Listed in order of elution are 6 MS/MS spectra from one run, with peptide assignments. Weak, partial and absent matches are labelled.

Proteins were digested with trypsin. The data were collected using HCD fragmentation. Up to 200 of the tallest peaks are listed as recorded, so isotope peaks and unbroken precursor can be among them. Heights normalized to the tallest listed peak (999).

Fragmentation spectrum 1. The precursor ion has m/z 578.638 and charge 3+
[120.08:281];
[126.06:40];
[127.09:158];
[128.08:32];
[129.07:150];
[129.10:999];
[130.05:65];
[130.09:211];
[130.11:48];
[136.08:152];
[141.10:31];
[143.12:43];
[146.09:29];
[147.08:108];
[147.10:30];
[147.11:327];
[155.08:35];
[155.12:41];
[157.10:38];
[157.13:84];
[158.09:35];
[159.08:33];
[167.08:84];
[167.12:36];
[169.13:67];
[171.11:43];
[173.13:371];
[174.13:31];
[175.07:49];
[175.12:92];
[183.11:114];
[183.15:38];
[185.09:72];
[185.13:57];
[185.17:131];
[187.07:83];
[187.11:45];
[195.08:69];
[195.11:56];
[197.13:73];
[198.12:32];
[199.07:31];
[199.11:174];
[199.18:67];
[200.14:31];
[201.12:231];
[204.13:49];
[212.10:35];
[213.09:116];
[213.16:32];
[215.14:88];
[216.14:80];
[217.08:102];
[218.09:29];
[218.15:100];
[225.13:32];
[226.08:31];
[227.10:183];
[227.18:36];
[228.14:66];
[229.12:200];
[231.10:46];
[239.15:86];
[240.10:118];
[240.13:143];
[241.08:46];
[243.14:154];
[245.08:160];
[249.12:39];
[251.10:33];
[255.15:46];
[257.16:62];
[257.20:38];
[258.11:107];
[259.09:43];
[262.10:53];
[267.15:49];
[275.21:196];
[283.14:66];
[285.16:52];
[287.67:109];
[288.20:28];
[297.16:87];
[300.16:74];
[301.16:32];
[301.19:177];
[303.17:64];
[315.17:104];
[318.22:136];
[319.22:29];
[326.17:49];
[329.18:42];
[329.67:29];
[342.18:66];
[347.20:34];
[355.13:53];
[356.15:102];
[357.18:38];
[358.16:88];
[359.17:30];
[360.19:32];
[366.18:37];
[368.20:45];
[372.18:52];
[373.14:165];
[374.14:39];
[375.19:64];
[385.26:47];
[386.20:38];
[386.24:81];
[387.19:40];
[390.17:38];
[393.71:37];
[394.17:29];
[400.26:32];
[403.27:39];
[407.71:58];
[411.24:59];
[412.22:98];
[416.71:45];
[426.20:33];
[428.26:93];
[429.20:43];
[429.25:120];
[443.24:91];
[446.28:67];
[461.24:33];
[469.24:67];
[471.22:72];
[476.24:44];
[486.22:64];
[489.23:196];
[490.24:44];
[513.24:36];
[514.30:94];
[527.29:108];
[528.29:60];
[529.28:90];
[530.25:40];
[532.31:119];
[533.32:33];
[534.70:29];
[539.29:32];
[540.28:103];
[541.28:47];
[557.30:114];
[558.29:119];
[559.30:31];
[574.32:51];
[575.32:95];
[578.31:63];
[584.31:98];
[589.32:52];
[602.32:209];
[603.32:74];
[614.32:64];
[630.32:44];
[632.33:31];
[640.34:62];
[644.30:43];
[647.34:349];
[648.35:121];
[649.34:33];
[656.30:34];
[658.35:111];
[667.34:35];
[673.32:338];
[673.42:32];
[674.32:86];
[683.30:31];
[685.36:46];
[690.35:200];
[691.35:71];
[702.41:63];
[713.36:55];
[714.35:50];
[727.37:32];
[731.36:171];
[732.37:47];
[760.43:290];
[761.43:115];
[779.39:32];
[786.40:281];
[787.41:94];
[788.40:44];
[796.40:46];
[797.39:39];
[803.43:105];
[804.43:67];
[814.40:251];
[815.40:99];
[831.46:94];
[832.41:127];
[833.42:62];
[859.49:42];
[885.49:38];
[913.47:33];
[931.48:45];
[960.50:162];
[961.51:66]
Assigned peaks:
y1	147.11
y2	318.22
y3	446.28
y4	575.32
y5	690.35
y6	803.43
b2	175.07
b3	303.17
b4	360.19
b5	489.23
b6	602.32
b7	731.36
b8	832.41
b8 2+	416.71
b9	931.48
y1-H2O	129.10
y1-NH3	130.09
y2-NH3	301.19
y3-NH3	429.25
y4-NH3	558.29
y5-NH3	673.32
y6-NH3	786.40
y6-NH3 2+	393.71
y7-NH3 2+	443.24
b3-H2O	285.16
b4-H2O	342.18
b5-H2O	471.22
b6-H2O	584.31
b7-H2O	713.36
b7-H2O 2+	357.18
b8-H2O	814.40
b8-H2O 2+	407.71
b9-H2O	913.47
a2	147.08
a5	461.24
a6	574.32
internal KGE-H2O	297.16
internal GEL	300.16
internal KGE	315.17
internal DEQ-H2O	355.13
internal LDE	358.16
internal ELE	372.18
internal DEQ	373.14
internal LDEQ	486.22
y1-H2O iso1	130.11
y2 iso1	319.22
internal LDE iso1	359.17
internal DEQ iso1	374.14
b5 iso1	490.24
b6 iso1	603.32
y5-NH3 iso1	674.32
y5 iso1	691.35
b7-H2O iso1	714.35
b7 iso1	732.37
y6-NH3 iso1	787.41
y6 iso1	804.43
b8-H2O iso1	815.40
b8 iso1	833.42
Best hit: SSKGELETVLDEQK[+43.0058]K
Chance of being right: 0.90

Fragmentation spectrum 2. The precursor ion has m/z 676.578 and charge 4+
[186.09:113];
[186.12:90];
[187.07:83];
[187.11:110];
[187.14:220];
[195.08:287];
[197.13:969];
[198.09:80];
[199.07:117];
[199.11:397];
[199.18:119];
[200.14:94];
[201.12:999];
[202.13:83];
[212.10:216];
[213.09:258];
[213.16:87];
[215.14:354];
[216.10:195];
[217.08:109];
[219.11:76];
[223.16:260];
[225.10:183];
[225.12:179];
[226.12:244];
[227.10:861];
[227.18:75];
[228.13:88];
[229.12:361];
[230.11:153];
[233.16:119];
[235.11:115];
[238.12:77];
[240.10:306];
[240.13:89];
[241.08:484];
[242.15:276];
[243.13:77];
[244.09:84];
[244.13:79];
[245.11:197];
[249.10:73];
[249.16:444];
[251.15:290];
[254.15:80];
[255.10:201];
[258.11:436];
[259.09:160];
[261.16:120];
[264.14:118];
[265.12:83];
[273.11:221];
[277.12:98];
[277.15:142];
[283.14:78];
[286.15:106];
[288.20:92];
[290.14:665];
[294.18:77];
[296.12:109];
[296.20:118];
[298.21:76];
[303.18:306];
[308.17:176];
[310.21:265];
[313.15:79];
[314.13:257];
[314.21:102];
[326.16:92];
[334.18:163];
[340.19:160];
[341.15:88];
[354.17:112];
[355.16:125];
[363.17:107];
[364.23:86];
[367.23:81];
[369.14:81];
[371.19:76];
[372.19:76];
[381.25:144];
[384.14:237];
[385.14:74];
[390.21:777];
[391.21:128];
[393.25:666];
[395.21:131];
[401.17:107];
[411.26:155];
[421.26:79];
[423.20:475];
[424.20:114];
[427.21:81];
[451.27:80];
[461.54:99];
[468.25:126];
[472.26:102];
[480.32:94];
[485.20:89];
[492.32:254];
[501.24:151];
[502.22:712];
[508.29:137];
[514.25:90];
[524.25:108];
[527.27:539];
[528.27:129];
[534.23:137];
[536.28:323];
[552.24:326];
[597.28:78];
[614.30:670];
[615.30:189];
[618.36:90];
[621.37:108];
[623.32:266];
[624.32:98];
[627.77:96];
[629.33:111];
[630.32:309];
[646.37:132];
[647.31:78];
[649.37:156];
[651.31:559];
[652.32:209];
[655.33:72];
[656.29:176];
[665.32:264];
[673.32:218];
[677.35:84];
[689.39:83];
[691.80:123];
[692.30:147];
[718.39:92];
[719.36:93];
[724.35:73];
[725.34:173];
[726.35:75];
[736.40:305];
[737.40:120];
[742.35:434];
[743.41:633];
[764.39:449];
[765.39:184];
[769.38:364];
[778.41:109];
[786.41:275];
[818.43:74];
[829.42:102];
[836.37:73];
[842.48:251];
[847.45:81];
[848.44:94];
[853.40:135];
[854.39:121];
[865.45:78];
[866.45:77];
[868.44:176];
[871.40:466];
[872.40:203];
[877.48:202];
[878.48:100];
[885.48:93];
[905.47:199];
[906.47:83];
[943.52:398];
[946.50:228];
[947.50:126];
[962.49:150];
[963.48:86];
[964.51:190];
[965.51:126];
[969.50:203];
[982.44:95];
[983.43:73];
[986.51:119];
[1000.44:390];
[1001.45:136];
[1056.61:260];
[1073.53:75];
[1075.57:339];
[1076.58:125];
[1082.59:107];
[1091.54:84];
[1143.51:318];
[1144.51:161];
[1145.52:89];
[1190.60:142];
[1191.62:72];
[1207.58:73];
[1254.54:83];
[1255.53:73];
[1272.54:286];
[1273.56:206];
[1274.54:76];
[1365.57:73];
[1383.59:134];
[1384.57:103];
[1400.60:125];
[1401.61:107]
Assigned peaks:
y2	303.18
y3	390.21
y4	527.27
y4 2+	264.14
y5	614.30
y6	742.35
y7	871.40
y8	1000.44
y9	1143.51
y10	1272.54
y11	1400.60
y16 3+	647.31
b2	229.12
b4	401.17
b5	514.25
b6	651.31
b6 2+	326.16
b7	764.39
b8	877.48
b9	964.51
b11	1190.60
y2-NH3	286.15
y5-NH3	597.28
y6-H2O	724.35
y6-NH3	725.34
y6-NH3 2+	363.17
y7-H2O	853.40
y8-H2O	982.44
y10-H2O	1254.54
y10-H2O 2+	627.77
y11-NH3	1383.59
y11-H2O 2+	691.80
b9-H2O	946.50
a2	201.12
a6	623.32
a7	736.40
internal SPE-H2O	296.12
internal IIS-H2O	296.20
internal GLH	308.17
internal SPE	314.13
internal IIS	314.21
internal PEL	340.19
internal LHI	364.23
internal ELQ	371.19
internal IISP	411.26
internal GLHI	421.26
internal DGLH	423.20
internal HIIS	451.27
internal PELQ	468.25
a2 iso1	202.13
y3 iso1	391.21
internal DGLH iso1	424.20
y4 iso1	528.27
y5 iso1	615.30
a6 iso1	624.32
y11-H2O 2+ iso1	692.30
a7 iso1	737.40
b7 iso1	765.39
y7 iso1	872.40
b8 iso1	878.48
b9-H2O iso1	947.50
y8-H2O iso1	983.43
y8 iso1	1001.45
y9 iso1	1144.51
y9 iso2	1145.52
y10-H2O iso1	1255.53
y11 iso1	1401.61
Best hit: VEDGLHIISPELQEE[+14.0157]EEQSHSQR
Chance of being right: 0.75
Other candidates: VEDGLHIISPELQE[+14.0157]EEEQSHSQR - 0.10

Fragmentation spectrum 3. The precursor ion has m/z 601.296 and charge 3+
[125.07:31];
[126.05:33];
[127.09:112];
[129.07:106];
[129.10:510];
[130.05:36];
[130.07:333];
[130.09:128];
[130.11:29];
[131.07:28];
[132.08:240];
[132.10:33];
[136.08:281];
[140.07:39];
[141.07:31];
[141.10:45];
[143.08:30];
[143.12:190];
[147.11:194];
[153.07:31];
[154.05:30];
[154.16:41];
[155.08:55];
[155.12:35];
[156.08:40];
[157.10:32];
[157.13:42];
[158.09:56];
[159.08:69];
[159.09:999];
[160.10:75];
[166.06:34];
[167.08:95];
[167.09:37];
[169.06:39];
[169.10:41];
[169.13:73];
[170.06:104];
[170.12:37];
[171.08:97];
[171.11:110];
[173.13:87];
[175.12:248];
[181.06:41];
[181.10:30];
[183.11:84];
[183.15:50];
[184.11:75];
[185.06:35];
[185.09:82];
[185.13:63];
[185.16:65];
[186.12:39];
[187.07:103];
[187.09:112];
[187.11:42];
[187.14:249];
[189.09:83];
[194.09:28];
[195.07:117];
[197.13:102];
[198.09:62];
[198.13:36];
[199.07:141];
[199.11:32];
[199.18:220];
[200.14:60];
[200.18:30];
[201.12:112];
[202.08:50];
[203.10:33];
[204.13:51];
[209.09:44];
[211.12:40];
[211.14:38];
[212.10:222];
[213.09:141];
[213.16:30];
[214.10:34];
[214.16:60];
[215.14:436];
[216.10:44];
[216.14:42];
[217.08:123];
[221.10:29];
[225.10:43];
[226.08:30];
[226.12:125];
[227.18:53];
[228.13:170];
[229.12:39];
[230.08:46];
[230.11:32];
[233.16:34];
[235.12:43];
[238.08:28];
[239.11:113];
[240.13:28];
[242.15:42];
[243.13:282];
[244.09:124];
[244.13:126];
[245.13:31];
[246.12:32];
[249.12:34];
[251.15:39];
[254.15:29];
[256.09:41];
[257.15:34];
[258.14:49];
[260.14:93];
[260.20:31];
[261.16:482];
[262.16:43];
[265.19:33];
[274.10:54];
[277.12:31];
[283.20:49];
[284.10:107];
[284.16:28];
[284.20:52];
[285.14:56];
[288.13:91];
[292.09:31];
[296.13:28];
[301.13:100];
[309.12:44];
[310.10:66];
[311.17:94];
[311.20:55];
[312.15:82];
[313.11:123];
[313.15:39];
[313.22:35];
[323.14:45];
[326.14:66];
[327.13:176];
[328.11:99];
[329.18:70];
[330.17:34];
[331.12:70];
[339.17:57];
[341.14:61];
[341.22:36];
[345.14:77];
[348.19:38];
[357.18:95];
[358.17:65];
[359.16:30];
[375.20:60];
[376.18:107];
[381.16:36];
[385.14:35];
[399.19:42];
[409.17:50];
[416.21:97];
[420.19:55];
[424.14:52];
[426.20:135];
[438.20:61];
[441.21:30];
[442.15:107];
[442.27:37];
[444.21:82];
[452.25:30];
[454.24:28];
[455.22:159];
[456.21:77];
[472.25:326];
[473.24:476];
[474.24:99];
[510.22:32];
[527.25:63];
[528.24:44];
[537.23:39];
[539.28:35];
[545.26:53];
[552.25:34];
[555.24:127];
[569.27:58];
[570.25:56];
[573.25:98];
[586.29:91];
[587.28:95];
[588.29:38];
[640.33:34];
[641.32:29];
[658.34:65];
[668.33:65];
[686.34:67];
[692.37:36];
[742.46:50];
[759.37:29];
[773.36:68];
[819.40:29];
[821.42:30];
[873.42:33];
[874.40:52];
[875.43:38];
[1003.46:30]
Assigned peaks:
y1	147.11
y2	261.16
y3	376.18
y4	473.24
y5	587.28
y6	773.36
y7	874.40
b2	243.13
b6	573.25
b7	686.34
y1-H2O	129.10
y1-NH3	130.09
y2-NH3	244.13
y3-H2O	358.17
y4-H2O	455.22
y4-NH3	456.21
y5-NH3	570.25
b3-H2O	312.15
b6-H2O	555.24
b7-H2O	668.33
a2	215.14
a6	545.26
a7	658.34
internal EGG-H2O	226.08
internal GGL	228.13
internal EGG	244.09
internal GLI	284.20
internal NPN[+0.9840]	327.13
internal SEGG	331.12
internal GGLI	341.22
internal EGGL	357.18
immonium W	159.09
immonium W iso1	160.10
a2 iso1	216.14
y2-NH3 iso1	245.13
y2 iso1	262.16
b3-H2O iso1	313.15
y4 iso1	474.24
y5 iso1	588.29
Best hit: IESEGGLIETWNPN[+0.9840]NK
Chance of being right: 0.80
Other candidates: IESEGGLIETWN[+0.9840]PNNK - 0.05

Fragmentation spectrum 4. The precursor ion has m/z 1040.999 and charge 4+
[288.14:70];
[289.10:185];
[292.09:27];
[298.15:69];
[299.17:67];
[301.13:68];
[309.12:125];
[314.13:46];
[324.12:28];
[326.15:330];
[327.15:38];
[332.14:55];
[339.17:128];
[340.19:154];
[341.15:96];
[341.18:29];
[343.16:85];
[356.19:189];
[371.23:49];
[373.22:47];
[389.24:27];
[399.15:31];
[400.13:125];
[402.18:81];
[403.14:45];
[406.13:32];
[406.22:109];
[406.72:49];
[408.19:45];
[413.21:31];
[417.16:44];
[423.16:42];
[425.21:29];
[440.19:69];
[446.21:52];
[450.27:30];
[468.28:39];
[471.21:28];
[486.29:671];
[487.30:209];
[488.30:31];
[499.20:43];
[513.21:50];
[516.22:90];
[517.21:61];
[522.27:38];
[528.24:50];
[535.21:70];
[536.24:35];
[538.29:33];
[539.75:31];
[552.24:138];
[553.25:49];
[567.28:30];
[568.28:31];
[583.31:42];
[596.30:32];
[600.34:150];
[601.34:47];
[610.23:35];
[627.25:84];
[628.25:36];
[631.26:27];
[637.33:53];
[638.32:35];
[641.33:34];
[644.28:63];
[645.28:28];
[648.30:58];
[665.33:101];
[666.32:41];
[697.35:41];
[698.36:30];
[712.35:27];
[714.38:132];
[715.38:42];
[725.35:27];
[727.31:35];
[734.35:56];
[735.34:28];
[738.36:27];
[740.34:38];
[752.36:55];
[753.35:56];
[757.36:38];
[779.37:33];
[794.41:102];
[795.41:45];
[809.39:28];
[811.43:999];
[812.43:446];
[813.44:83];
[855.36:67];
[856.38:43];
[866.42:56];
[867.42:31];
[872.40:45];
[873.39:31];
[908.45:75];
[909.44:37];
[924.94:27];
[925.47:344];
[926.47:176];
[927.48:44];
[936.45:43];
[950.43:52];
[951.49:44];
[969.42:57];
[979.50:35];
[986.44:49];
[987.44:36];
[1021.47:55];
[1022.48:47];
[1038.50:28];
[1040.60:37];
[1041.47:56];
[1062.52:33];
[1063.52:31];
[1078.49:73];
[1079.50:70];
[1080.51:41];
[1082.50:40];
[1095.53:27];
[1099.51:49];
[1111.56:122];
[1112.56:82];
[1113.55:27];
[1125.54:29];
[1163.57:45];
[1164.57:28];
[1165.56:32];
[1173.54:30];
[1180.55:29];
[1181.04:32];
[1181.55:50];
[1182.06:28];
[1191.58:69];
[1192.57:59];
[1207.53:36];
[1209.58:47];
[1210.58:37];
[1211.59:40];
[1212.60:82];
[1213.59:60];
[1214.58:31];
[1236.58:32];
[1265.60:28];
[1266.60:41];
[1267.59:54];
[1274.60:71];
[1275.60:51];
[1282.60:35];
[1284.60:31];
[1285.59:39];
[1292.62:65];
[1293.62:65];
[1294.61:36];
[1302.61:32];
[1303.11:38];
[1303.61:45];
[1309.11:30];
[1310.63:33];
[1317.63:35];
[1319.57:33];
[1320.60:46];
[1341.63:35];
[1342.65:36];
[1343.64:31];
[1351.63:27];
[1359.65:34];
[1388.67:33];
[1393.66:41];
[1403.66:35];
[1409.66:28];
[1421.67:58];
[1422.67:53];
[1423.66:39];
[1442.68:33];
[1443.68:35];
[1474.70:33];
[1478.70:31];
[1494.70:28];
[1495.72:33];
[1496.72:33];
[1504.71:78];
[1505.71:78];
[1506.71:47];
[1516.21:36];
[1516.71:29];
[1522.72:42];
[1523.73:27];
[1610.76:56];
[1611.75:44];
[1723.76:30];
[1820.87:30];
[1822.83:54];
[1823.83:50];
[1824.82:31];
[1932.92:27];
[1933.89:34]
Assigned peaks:
y3	389.24
y4	486.29
y5	600.34
y6	714.38
y7	811.43
y7 2+	406.22
y8	925.47
y9	1111.56
y10	1212.60
y11	1341.63
y12	1442.68
b3	356.19
b4	516.22
b5	644.28
b6	757.36
b7	872.40
b8	986.44
b9	1099.51
b11	1285.59
b22 2+	1274.60
b24 2+	1359.65
b26 2+	1474.70
y3-H2O	371.23
y4-H2O	468.28
y5-NH3	583.31
y6-NH3	697.35
y7-NH3	794.41
y8-NH3	908.45
y27-NH3 2+	1522.72
b3-NH3	339.17
b4-NH3	499.20
b5-NH3	627.25
b6-NH3	740.34
b7-NH3	855.36
b8-NH3	969.42
b9-NH3	1082.50
b11-H2O	1267.59
b20-H2O 2+	1165.56
b22-H2O 2+	1265.60
b27-H2O 2+	1516.21
internal TW	288.14
internal QC[+57.0215]	289.10
internal WN	301.13
internal TET-H2O	314.13
internal NPN	326.15
internal TET	332.14
internal LEP	340.19
internal NPE	341.15
internal LDN	343.16
internal C[+57.0215]QL	402.18
internal NQC[+57.0215]	403.14
internal QC[+57.0215]Q	417.16
internal NPNN	440.19
internal C[+57.0215]QLD	517.21
internal PNNPE	552.24
internal PNNPEL	665.33
internal PDHRVE	734.35
internal NPN iso1	327.15
y7 2+ iso1	406.72
y4 iso1	487.30
y4 iso2	488.30
internal PNNPE iso1	553.25
y5 iso1	601.34
b5-NH3 iso1	628.25
b5 iso1	645.28
y6-NH3 iso1	698.36
y6 iso1	715.38
y7-NH3 iso1	795.41
y7 iso1	812.43
y7 iso2	813.44
y8-NH3 iso1	909.44
y8 iso1	926.47
y8 iso2	927.48
b8 iso1	987.44
y9 iso1	1112.56
y9 iso2	1113.55
y12 iso1	1443.68
b27-H2O 2+ iso1	1516.71
Best hit: LNQC[+57.0215]QLDNIN[+0.9840]ALEPDHRVESEAGLTETWNPNNPELK selected as M+1
Chance of being right: 0.80
Other candidates: LNQC[+57.0215]QLDNINALEPDHRVESEAGLTETWNPNNPELK selected as M+2 - 0.05

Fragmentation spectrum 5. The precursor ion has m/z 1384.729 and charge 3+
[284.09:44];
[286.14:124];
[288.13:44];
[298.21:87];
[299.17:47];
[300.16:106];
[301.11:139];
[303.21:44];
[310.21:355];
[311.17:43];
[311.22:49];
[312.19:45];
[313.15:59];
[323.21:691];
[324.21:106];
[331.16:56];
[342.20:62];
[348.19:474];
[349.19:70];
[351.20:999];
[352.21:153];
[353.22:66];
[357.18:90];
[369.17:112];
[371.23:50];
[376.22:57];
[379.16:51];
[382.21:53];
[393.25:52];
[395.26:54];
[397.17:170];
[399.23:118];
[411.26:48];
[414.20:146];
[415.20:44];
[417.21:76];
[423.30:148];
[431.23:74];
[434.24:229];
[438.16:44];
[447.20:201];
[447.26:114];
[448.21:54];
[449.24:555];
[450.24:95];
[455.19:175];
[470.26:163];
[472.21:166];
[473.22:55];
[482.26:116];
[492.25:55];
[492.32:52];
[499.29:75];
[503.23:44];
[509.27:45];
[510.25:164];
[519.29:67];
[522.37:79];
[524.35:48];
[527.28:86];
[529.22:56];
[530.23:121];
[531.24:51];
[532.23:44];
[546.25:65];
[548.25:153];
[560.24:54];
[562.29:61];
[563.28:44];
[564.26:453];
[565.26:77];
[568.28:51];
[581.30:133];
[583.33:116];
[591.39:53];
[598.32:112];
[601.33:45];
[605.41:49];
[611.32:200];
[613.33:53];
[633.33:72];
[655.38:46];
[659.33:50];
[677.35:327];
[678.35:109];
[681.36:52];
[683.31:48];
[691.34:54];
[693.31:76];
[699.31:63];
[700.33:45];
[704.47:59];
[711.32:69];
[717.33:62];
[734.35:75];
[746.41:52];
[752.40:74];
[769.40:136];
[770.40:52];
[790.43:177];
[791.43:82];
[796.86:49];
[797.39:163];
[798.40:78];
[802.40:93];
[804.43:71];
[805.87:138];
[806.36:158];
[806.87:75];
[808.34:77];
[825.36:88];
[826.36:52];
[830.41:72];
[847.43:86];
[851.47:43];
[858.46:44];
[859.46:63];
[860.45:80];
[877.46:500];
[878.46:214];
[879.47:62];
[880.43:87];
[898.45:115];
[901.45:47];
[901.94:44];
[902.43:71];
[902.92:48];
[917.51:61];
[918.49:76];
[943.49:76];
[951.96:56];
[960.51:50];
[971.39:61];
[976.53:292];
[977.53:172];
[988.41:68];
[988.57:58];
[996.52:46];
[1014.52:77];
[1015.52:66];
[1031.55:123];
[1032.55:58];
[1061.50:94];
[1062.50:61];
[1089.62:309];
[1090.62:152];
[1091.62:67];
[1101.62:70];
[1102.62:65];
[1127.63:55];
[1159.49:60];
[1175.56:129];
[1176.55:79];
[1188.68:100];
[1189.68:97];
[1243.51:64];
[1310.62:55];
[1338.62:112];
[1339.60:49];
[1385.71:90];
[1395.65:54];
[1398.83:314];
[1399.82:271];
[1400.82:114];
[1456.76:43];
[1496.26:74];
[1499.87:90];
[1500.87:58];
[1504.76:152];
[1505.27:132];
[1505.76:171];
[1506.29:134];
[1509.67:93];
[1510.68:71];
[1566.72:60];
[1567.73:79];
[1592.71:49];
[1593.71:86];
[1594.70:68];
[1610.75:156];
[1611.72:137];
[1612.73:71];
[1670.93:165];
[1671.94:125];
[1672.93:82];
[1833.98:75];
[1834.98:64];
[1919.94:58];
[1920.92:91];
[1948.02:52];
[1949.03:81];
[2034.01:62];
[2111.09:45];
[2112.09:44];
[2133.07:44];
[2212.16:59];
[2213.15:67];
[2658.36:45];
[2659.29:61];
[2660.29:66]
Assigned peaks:
y3	348.19
y4	449.24
y5	564.26
y6	677.35
y7	790.43
y8	877.46
y9	976.53
y10	1089.62
y11	1188.68
y13	1398.83
y14	1499.87
y16	1670.93
y17	1833.98
y17 2+	917.51
y18	1948.02
y19	2111.09
y20	2212.16
y23	2658.36
y27 2+	1504.76
b3	434.24
b4	562.29
b6	734.35
b7	847.43
b8	960.51
b9	1031.55
y3-NH3	331.16
y4-H2O	431.23
y5-H2O	546.25
y6-H2O	659.33
y8-H2O	859.46
y8-NH3	860.45
y27-NH3 2+	1496.26
b3-NH3	417.21
b6-NH3	717.33
b7-NH3	830.41
b8-NH3	943.49
b9-NH3	1014.52
internal GDL	286.14
internal LIA	298.21
internal QGD	301.11
internal PLV	310.21
internal TPL	312.19
internal NTP	313.15
internal DLI	342.20
internal PPGV	351.20
internal TYN	379.16
internal GDLI	399.23
internal TPLV	411.26
internal QGDL	414.20
internal PLVI	423.30
internal PYW	447.20
internal K[+43.0058]QGD	472.21
internal PLVIV	522.37
internal PYWT	548.25
internal PPGVPY	611.32
internal PYWTY	711.32
internal PYWTYN	825.36
internal PLV iso1	311.22
y3 iso1	349.19
internal PPGV iso1	352.21
internal QGDL iso1	415.20
internal PYW iso1	448.21
y4 iso1	450.24
internal K[+43.0058]QGD iso1	473.22
y5 iso1	565.26
y6 iso1	678.35
y7 iso1	791.43
internal PYWTYN iso1	826.36
y8 iso1	878.46
y8 iso2	879.47
y9 iso1	977.53
b9-NH3 iso1	1015.52
b9 iso1	1032.55
y10 iso1	1090.62
y10 iso2	1091.62
y11 iso1	1189.68
y13 iso1	1399.82
y13 iso2	1400.82
y14 iso1	1500.87
y27 2+ iso1	1505.27
y16 iso1	1671.94
y17 iso1	1834.98
y18 iso1	1949.03
y19 iso1	2112.09
y20 iso1	2213.15
Best hit: YVK[+43.0058]QGDLIAIPPGVPYWTYNYGNTPLVIVSLLDTSNK
Chance of being right: 0.90

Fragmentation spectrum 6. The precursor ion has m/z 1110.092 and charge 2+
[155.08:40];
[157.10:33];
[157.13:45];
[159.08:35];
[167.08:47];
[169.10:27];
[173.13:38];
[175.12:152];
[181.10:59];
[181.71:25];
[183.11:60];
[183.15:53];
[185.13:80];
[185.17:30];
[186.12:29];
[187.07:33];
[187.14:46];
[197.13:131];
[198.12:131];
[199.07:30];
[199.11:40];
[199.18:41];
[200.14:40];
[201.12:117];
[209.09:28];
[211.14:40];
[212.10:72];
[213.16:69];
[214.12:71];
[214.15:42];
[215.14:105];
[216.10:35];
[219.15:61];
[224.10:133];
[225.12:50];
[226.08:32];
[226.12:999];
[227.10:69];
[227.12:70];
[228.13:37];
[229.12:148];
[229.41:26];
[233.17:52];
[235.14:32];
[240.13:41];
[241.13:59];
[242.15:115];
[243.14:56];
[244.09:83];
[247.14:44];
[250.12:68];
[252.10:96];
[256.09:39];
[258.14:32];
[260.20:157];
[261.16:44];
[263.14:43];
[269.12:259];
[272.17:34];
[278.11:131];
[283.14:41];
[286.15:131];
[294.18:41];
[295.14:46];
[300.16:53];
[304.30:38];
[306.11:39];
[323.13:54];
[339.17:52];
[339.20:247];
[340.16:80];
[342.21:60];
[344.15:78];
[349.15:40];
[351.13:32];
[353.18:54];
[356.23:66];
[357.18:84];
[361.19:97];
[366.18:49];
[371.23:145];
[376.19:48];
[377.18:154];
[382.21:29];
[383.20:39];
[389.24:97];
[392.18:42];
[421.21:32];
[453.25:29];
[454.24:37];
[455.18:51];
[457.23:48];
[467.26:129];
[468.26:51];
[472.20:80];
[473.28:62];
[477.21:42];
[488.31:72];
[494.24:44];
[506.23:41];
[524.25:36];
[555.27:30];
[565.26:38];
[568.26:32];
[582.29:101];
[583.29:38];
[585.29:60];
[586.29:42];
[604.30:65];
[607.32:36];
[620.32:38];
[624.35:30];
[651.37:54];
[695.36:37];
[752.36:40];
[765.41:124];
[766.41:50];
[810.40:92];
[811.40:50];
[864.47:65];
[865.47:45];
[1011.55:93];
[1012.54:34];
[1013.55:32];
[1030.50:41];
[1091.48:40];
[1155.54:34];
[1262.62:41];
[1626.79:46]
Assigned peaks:
y2	260.20
y3	389.24
y4	488.31
y5	651.37
y6	765.41
y7	864.47
y8	1011.55
b2	286.15
b3	383.20
b5	624.35
y3-H2O	371.23
b2-NH3	269.12
b3-NH3	366.18
b4-NH3	494.24
b5-NH3	607.32
y6 iso1	766.41
y8 iso1	1012.54
y8 iso2	1013.55
Best hit: K[+43.0058]NPQLQDLDIFVNYVEIK
Chance of being right: 0.90